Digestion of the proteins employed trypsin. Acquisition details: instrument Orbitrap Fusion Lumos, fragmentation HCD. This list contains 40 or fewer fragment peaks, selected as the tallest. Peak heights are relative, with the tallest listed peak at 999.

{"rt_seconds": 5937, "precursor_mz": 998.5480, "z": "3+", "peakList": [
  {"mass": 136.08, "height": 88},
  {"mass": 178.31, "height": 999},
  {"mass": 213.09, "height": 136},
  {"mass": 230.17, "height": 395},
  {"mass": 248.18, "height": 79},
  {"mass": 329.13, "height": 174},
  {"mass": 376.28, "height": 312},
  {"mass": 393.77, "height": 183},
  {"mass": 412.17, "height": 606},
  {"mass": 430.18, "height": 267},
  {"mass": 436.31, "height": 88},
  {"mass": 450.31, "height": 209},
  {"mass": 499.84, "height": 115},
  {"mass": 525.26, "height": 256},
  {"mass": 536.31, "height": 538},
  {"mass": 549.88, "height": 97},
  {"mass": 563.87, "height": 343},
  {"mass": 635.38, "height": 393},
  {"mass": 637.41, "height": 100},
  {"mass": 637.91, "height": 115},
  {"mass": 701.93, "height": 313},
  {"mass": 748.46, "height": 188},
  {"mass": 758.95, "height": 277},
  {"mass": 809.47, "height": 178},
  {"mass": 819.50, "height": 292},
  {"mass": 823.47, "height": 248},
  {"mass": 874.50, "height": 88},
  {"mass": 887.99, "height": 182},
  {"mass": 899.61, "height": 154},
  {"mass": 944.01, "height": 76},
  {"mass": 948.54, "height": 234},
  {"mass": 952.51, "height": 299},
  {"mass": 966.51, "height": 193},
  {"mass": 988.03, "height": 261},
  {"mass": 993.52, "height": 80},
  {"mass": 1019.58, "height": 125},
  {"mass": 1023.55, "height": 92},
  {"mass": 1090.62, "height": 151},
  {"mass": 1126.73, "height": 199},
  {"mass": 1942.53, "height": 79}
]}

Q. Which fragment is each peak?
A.
m/z 376.28: y1
m/z 536.31: y2
m/z 635.38: y3
m/z 748.46: y4
m/z 819.50: y5
m/z 948.54: y6
m/z 1019.58: y7
m/z 1090.62: y8
m/z 393.77: b3++
m/z 899.61: b4
m/z 450.31: b4++
m/z 499.84: b5++
m/z 1126.73: b6
m/z 563.87: b6++
m/z 637.41: b7++
m/z 701.93: b8++
m/z 758.95: b9++
m/z 823.47: b10++
m/z 887.99: b11++
m/z 952.51: b12++
m/z 988.03: b13++
m/z 1023.55: b14++
m/z 230.17: cleaved tag
m/z 637.91: b7++ 13C

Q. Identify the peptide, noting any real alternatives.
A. [TMT6plex]-K[TMT6plex]QALVQFENEEEAAEALVC[Carbamidomethyl]K[TMT6plex] (99%)

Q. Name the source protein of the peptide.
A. Polypyrimidine tract-binding protein homolog 3 (At1g43190, Q6ICX4), residues 393 to 412 (other genes whose proteins hold it: 3).

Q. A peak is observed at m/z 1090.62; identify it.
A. The ion at m/z 1090.62 is y8, corresponding to the last 8 residues (AAEALVCK), charge 1+.

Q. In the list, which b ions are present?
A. b3, b4, b5, b6, b7, b8, b9, b10, b11, b12, b13 and b14.

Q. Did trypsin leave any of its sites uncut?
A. 1 missed: after K1.